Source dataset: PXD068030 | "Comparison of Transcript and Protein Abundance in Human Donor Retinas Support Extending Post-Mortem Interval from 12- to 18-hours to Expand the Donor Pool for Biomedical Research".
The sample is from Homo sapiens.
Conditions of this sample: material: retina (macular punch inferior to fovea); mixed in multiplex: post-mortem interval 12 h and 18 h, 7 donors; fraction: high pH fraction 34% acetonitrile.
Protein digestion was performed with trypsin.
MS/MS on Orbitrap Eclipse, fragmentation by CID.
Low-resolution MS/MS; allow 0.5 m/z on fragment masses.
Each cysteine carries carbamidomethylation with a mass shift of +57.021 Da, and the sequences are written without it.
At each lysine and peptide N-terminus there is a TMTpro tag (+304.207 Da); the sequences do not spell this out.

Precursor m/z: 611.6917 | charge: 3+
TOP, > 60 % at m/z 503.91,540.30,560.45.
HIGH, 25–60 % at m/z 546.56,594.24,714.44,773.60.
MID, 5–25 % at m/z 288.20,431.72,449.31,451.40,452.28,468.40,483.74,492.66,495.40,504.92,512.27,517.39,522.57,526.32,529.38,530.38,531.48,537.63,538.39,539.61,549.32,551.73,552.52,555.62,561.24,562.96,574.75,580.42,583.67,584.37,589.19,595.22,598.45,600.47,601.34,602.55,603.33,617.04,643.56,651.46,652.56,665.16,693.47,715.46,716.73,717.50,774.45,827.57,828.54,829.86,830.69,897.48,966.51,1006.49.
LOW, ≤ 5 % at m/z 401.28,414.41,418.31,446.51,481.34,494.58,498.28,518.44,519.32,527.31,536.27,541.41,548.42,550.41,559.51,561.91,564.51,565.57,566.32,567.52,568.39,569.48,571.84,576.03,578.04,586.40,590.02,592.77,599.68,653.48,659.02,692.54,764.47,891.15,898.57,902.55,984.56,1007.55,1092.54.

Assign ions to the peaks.
y2 +LR (288.20), y3 +L (401.28), y4 +E (530.38), y5 +A (601.34), y6 +I (714.44), y7 +I (827.57), b1 +I (418.31), b2 +V (517.39), b7 (1006.49), b7^2+ (503.91), b8^2+ +I (560.45), b10^2+ +IA (652.56), b12^2+ +EL (773.60), b13^2+ +L (829.86), y5-17 (584.37), b2 13C (518.44), y6 13C (715.46), y7 13C (828.54), b7 13C (1007.55)

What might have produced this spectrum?
IVSCGNAIIAELLR (confidence 99%)

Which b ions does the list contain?
b1, b2, b7, b8, b10, b12 and b13.

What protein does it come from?
WASH complex subunit 5 (WASHC5, Q12768), residues 18 to 31.